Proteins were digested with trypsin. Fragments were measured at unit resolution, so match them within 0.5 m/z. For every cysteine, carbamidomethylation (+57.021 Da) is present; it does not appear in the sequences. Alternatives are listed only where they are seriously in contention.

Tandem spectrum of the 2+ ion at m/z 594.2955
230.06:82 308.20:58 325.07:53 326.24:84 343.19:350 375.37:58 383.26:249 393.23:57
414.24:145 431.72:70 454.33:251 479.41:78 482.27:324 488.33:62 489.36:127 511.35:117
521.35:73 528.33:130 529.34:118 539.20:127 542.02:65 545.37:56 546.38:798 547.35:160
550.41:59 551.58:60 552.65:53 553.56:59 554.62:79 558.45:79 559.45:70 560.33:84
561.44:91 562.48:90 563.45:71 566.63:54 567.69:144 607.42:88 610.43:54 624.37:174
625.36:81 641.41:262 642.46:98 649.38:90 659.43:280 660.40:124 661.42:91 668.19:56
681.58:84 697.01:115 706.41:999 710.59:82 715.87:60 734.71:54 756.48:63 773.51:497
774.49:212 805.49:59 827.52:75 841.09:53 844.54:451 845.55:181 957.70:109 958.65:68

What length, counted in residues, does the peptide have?
A total of 12 residues.

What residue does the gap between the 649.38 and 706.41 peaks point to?
The gap is 57.03, which matches glycine (G), residue mass 57.02.

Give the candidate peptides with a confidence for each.
[Gln->pyro-Glu]-QTIGVGAGQMSR
Est. probability: 99%

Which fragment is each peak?
b3-H2O+ (308.20); b3+ (326.24); b4+ (383.26); y3+ (393.23); y9++ (431.72); a5+ (454.33); b5+ (482.27); y10++ (488.33); b6+ or y11++ (539.20); y5-H2O+ (560.33); b7+ (610.43); y6+ (649.38); y7+ (706.41); y8+ (805.49)

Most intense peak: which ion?
m/z 706.41 is due to y7+, that is, the last 7 residues (GAGQMSR), charge 1+.

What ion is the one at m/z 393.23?
m/z 393.23 corresponds to y3+, i.e. the last 3 residues (MSR), charge 1+.

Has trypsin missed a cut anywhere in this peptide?
Missed sites: 0.